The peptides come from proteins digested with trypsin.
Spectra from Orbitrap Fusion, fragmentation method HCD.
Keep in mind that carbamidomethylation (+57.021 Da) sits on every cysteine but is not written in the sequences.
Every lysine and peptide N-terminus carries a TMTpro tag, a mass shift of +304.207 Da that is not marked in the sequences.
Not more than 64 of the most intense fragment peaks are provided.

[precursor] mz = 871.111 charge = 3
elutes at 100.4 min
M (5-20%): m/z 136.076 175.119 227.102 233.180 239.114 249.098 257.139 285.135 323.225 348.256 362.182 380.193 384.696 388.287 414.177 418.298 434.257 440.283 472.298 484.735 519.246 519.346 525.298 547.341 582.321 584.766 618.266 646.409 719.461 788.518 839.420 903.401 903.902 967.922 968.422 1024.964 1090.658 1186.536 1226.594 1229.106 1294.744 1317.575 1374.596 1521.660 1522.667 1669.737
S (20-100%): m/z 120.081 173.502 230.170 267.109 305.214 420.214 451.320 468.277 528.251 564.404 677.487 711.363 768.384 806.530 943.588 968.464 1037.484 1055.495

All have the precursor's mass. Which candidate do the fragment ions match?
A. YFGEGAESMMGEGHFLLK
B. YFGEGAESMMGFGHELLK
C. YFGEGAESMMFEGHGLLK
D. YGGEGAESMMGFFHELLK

(D)

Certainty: 0.99
Fragment annotation:
- 451.320: y1
- 564.404: y2
- 677.487: y3
- 806.530: y4
- 943.588: y5
- 472.298: y5++
- 1090.658: y6
- 1294.744: y8
- 468.277: b1
- 525.298: b2
- 582.321: b3
- 711.363: b4
- 768.384: b5
- 839.420: b6
- 968.464: b7
- 1055.495: b8
- 1186.536: b9
- 1317.575: b10
- 1374.596: b11
- 1521.660: b12
- 903.401: b14++
- 967.922: b15++
- 788.518: y4-H2O
- 1037.484: b8-H2O
- 440.283: a1
- 239.114: int HE-CO
- 249.098: int HE-H2O
- 257.139: int FH-CO
- 267.109: int HE
- 285.135: int FH
- 362.182: int HEL-H2O
- 380.193: int HEL
- 414.177: int FHE
- 120.081: Imm-F
- 136.076: Imm-Y
- 305.214: tag ion
- 903.902: b14++ M+1
- 968.422: b15++ M+1
- 1522.667: b12 M+1